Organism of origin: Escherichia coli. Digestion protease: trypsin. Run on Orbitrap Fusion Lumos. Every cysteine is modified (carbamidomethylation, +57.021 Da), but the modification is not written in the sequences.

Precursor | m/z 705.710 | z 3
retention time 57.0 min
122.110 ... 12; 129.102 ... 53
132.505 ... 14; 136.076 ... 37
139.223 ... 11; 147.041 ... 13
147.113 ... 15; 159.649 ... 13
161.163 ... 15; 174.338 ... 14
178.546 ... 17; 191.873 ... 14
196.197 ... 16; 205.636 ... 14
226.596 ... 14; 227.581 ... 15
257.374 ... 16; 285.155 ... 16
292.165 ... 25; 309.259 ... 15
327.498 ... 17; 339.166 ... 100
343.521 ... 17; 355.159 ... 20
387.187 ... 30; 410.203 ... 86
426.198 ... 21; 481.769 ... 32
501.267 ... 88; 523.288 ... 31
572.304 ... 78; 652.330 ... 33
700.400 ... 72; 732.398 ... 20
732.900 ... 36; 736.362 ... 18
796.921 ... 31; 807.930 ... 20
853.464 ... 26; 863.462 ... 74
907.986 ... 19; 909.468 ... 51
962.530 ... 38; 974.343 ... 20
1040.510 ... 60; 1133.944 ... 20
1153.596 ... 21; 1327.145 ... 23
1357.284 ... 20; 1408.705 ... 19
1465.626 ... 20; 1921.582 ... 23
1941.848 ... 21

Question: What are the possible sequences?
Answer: [Gln->pyro-Glu]-QLNALEKEMIVYKAPQEK
Estimated confidence: high

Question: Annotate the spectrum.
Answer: 147.11 [y1] | 501.27 [y4] | 572.30 [y5] | 700.40 [y6] | 863.46 [y7] | 962.53 [y8] | 481.77 [y8(2+)] | 732.40 [y12(2+)] | 796.92 [y13(2+)] | 853.46 [y14(2+)] | 339.17 [b3] | 410.20 [b4] | 523.29 [b5] | 652.33 [b6] | 909.47 [b8] | 1040.51 [b9] | 1153.60 [b10] | 807.93 [b14(2+)] | 129.10 [y1-H2O] | 387.19 [y3-NH3] | 292.17 [internal YK] | 355.16 [internal PQE] | 426.20 [internal APQE] | 136.08 [immonium Y] | 732.90 [y12(2+) 13C]

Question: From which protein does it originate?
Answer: Thiol:disulfide interchange protein DsbC (dsbC, P0AEG7), residues 90 to 107.

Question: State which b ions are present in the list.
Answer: b3, b4, b5, b6, b8, b9, b10 and b14.

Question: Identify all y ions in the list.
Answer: y1, y4, y5, y6, y7, y8, y12, y13 and y14.